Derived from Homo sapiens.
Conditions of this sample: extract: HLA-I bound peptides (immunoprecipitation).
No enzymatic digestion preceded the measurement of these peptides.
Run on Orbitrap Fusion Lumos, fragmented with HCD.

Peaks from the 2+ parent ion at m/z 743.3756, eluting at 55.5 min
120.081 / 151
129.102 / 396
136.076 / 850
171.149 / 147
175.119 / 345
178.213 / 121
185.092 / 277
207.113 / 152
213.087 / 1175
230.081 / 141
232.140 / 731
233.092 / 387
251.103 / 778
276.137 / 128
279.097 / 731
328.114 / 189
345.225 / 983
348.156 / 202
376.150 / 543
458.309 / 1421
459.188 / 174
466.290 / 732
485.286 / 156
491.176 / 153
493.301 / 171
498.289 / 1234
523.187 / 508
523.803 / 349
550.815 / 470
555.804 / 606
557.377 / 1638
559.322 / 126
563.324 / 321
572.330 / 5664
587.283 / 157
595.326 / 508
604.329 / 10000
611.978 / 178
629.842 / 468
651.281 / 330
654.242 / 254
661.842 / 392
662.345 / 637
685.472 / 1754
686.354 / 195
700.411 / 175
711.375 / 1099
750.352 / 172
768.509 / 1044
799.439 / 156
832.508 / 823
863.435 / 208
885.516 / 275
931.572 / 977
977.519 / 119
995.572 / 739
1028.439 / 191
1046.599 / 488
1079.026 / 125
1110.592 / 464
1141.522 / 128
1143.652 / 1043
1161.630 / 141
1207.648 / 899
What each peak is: 175.119 = y1 +R, 232.140 = y2 +G, 345.225 = y3 +L, 458.309 = y4 +I, 557.377 = y5 +V, 685.472 = y6 +K, 832.508 = y7 +M[+15.9949], 995.572 = y8 +Y, 498.289 = y8^2, 1110.592 = y9 +D, 555.804 = y9^2, 1207.648 = y10 +P, 604.329 = y10^2, 661.842 = y11^2 +D, 279.097 = b2 +YD, 376.150 = b3 +P, 491.176 = b4 +D, 654.242 = b5 +Y, 1028.439 = b8 +M[+15.9949]KV, 1141.522 = b9 +I, 768.509 = y7-64, 931.572 = y8-64, 466.290 = y8-64^2, 1046.599 = y9-64, 523.803 = y9-64^2, 1143.652 = y10-64, 572.330 = y10-64^2, 595.326 = y10-18^2, 629.842 = y11-64^2, 251.103 = a2, 348.156 = a3, 711.375 = prec-64^2, 185.092 = int(DP-28), 213.087 = int(DP), 276.137 = int(M[+15.9949]K), 328.114 = int(DPD), 523.187 = int(PDYM[+15.9949]), 651.281 = int(PDYM[+15.9949]K), 750.352 = int(PDYM[+15.9949]KV), 136.076 = Y immonium
Peptide: YDPDYM[+15.9949]KVILGR
How sure: 0.99
Precursor mass error: +2.2 ppm
Bond coverage: 11 of 11
Measured neutral mass: 1484.737 Da
Stretches of unproven order: none